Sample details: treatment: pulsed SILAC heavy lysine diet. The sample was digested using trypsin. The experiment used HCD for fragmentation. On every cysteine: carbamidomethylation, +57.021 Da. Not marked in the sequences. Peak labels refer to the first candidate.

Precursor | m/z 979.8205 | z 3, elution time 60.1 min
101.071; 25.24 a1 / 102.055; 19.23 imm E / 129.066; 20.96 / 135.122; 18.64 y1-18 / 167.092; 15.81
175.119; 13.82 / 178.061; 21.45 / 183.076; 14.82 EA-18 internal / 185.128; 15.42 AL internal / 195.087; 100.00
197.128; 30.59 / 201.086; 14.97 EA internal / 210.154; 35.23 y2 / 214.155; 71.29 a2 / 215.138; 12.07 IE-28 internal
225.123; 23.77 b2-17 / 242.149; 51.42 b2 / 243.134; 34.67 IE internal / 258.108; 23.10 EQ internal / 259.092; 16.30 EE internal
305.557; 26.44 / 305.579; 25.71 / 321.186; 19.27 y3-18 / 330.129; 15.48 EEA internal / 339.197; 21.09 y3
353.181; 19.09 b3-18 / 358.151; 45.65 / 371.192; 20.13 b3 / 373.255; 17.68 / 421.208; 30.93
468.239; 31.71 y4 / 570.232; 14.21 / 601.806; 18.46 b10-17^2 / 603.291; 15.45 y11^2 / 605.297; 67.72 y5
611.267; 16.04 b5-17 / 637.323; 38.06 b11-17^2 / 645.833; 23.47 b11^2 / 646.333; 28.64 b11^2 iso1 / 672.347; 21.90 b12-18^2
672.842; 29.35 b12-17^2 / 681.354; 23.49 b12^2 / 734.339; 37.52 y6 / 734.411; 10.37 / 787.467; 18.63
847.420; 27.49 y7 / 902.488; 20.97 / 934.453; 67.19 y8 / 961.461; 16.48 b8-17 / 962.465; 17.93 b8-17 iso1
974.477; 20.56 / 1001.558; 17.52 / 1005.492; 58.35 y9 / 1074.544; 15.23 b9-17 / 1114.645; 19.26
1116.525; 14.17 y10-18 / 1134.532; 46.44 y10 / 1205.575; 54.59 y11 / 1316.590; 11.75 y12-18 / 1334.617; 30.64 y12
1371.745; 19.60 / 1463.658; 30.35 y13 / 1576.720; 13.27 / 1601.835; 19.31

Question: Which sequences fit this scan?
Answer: QIEQEK[+6.0201]SELQAALEEAEASLEHEEGK[+6.0201] - 0.99

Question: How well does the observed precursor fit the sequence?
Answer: Calculation gives m/z 979.8169, hence an error of +3.6 ppm.